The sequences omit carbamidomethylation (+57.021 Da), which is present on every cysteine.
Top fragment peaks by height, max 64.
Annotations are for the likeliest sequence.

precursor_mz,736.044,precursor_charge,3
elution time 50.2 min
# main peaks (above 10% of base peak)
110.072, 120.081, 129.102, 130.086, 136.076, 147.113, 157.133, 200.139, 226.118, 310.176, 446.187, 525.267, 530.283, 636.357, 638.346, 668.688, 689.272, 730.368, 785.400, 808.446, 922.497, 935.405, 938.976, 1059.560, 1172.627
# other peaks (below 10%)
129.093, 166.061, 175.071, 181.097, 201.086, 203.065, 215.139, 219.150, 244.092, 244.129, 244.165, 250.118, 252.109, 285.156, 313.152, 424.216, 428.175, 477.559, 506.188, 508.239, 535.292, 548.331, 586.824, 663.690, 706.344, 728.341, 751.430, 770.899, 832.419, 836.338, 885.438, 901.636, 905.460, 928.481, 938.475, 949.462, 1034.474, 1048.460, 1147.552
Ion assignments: 147.113 is y1 | 310.176 is y2 | 424.216 is y3 | 525.267 is y4 | 638.346 is y5 | 751.430 is y6 | 808.446 is y7 | 922.497 is y8 | 1059.560 is y9 | 530.283 is y9²⁺ | 1172.627 is y10 | 586.824 is y10²⁺ | 636.357 is y11²⁺ | 938.475 is y16²⁺ | 668.688 is y17³⁺ | 203.065 is b2 | 446.187 is b4 | 689.272 is b6 | 836.338 is b7 | 935.405 is b8 | 1034.474 is b9 | 1147.552 is b10 | 728.341 is b13²⁺ | 129.102 is y1-H2O | 130.086 is y1-NH3 | 508.239 is y4-NH3 | 905.460 is y8-NH3 | 313.152 is b3-H2O | 428.175 is b4-H2O | 832.419 is b15-H2O²⁺ | 175.071 is a2 | 730.368 is precursor-NH3³⁺ | 215.139 is IT internal | 244.092 is NE internal | 244.129 is DK internal | 252.109 is HN internal | 285.156 is NGI internal | 506.188 is DNEF internal | 110.072 is imm. H | 120.081 is imm. F | 136.076 is imm. Y | 938.976 is y16²⁺ isotope
Best match: SDKDNEFVVIHNGIITNYK
Certainty: 99%
Formula: C98H152N26O32; Intensity explained: 81%; Backbone bonds with an ion: 16 of 18; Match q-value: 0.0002; Protein's organism: Mus musculus; Observed mass: 2205.110 Da

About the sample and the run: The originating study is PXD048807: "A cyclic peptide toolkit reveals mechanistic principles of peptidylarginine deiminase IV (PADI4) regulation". Source organism: Mus musculus. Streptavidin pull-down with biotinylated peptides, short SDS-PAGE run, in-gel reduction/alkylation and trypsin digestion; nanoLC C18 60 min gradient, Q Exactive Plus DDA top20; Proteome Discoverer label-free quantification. Recorded for this sample: strain: E14 mouse embryonic stem cells; material: cell lysate; genotype: stable expression of human PADI4; extract: cyclic peptide pull-down. The protease here was trypsin. Which fragmentation method? HCD.